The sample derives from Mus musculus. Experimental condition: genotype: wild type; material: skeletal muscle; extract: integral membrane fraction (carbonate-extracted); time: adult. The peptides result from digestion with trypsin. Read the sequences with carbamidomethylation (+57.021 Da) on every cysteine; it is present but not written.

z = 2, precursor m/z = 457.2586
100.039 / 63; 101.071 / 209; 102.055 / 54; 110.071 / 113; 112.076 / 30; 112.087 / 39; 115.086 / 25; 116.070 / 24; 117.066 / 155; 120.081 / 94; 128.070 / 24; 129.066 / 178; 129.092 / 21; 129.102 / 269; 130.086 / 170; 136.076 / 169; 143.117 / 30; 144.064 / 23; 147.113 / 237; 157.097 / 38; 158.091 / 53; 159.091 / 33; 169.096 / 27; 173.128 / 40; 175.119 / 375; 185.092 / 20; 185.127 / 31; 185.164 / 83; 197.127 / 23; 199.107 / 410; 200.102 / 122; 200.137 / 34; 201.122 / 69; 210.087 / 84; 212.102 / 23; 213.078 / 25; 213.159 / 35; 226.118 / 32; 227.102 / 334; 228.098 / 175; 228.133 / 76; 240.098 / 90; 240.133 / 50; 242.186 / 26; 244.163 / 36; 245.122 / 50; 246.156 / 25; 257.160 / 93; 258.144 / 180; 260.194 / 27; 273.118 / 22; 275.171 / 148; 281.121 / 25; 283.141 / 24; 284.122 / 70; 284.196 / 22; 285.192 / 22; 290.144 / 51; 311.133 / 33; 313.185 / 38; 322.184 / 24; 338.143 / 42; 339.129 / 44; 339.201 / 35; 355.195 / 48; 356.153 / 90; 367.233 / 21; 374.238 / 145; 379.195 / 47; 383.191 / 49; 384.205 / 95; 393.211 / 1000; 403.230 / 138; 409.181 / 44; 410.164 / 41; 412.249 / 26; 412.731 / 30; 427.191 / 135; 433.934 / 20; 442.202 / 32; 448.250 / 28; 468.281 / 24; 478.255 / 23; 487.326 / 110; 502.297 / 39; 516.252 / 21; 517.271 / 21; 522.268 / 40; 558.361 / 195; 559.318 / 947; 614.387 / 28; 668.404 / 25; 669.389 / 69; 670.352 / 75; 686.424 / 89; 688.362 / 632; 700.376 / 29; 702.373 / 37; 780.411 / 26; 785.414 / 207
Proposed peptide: (fo)-AQQALVQK
Conf.: moderate
Lower-ranked matches: none
Observed mass: 912.503 Da
Fragment matches: 129.10 (y1-H2O) | 147.11 (y1) | 101.07 (Q immonium) | 558.36 (y5) | 258.14 (y2-NH3) | 228.10 (b2) | 130.09 (y1-NH3) | 275.17 (y2) | 374.24 (y3) | 427.19 (b4) | 200.10 (a2) | 487.33 (y4) | 257.16 (y2-H2O) | 356.15 (b3) | 686.42 (y6) | 210.09 (b2-H2O) | 669.39 (y6-NH3) | 100.04 (b1) | 339.13 (b3-NH3) | 409.18 (b4-H2O) | 338.14 (b3-H2O) | 410.16 (b4-NH3) | 522.27 (b5-H2O) | 313.19 (int(QAL)) | 244.16 (y4(2+)) | 448.25 (prec-H2O(2+)) | 284.20 (int(ALV))